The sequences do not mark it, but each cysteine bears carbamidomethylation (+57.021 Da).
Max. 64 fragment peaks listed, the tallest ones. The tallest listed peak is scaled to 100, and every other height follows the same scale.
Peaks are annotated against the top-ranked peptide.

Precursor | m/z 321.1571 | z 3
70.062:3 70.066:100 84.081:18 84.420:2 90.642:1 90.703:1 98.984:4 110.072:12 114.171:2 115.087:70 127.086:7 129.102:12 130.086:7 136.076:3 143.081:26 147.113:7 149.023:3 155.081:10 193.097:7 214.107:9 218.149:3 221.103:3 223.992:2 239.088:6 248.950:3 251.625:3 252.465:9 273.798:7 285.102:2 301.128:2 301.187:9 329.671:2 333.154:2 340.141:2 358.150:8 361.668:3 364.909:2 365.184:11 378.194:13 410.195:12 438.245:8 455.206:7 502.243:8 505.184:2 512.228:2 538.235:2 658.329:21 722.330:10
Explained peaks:
  70.07 Imm-P
  84.08 Imm-K-NH3
  110.07 Imm-H
  115.09 a2
  127.09 int PG-CO
  129.10 y1-H2O
  130.09 y1-NH3
  136.08 Imm-Y
  143.08 b2
  147.11 y1
  155.08 int PG
  218.15 y2
  251.63 y4++
  273.80 y7+++
  285.10 int HM(ox)
  301.13 int YH
  301.19 y3-CH4SO
  329.67 y6-CH4SO++
  333.15 y5++
  358.15 int GYH
  361.67 y6++
  365.18 y3
  378.19 y7-CH4SO++
  410.20 y7++
  438.25 y4-CH4SO
  455.21 int PGYH
  502.24 y4
  505.18 int GYHM(ox)
  658.33 y6-CH4SO
  722.33 y6
Call: AAPGYHM(ox)AK, probability 0.99
Molecular formula: C42H64N12O12S
Monoisotopic mass: 960.4487 Da
Explained intensity: 87%
Observed mass: 960.449 Da
Order taken from the database: none

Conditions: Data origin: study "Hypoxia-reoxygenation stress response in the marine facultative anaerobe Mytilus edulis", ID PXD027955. Species of origin: Mytilus edulis. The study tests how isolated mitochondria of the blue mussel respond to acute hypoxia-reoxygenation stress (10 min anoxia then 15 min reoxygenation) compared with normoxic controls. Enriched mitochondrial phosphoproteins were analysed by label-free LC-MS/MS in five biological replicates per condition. The sample: material: digestive gland mitochondria; extract: phosphoprotein enrichment; treatment: hypoxia-reoxygenation (10 min anoxia, 15 min reoxygenation). Protein cleavage by trypsin. The instrument was Q Exactive.